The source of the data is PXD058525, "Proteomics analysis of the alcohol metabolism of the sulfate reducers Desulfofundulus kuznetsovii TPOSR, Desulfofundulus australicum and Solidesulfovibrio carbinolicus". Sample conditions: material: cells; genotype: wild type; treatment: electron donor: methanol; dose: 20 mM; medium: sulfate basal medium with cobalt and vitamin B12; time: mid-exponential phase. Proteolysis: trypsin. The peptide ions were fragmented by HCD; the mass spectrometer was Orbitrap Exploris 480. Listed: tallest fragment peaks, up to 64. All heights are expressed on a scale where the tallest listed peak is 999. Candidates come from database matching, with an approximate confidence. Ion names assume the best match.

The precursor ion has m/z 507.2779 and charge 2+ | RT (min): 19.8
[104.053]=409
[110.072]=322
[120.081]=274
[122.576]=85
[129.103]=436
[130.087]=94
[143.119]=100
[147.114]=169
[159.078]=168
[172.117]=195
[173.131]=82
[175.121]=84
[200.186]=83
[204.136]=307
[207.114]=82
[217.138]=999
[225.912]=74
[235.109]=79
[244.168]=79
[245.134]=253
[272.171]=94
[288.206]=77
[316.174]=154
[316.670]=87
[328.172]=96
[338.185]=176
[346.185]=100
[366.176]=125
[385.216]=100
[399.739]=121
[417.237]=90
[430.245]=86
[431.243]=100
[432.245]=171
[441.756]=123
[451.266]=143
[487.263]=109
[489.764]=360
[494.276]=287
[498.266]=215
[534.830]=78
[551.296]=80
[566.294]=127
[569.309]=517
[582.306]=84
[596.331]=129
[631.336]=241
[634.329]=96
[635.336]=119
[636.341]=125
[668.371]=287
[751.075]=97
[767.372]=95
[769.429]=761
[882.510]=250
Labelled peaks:
147.114 y1 +K
204.136 y2 +G
432.245 y4 +ID
569.309 y5 +H
668.371 y6 +V
769.429 y7 +T
385.216 y7++
882.510 y8 +L
441.756 y8++
245.134 b2 +ML
346.185 b3 +T
582.306 b5 +VH
129.103 y1-H2O
130.087 y1-NH3
551.296 y5-H2O
328.172 b3-H2O
217.138 a2
498.266 precursor-H2O++
338.185 internal TVH
451.266 internal LTVH
104.053 imm. M
110.072 imm. H
Match: MLTVHIDGK (high)
Modifications: none; Monoisotopic mass: 1012.5376 Da; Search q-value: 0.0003; Protein: NADH:ubiquinone oxidoreductase (C3Y92_00840, A0A4V0YQC9); Location: 3-11; Neutral mass: 1012.541 Da; Peptide ends: one end was not made by the enzyme; Residues the ladder does not order: I6-D7